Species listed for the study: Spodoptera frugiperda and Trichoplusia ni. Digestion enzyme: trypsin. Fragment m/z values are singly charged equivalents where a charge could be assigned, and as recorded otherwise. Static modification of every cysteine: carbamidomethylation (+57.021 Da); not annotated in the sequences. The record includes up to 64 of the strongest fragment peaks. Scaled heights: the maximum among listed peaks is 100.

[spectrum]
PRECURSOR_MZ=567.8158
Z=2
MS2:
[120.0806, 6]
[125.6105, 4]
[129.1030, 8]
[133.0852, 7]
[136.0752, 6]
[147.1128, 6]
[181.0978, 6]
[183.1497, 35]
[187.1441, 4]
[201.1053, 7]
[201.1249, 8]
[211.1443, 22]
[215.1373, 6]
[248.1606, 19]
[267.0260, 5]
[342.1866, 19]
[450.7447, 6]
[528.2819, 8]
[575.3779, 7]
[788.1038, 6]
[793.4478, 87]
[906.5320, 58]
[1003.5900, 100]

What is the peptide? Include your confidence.
MPLSMLTITK
Confidence in the match: 99%

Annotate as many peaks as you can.
129.10 -> y1-H2O; 147.11 -> y1; 183.15 -> PL-CO internal; 187.14 -> LT-CO internal; 201.11 -> a2; 201.12 -> LS internal; 211.14 -> PL internal; 215.14 -> LT internal; 248.16 -> y2; 342.19 -> b3; 575.38 -> y5; 793.45 -> y7; 906.53 -> y8; 1003.59 -> y9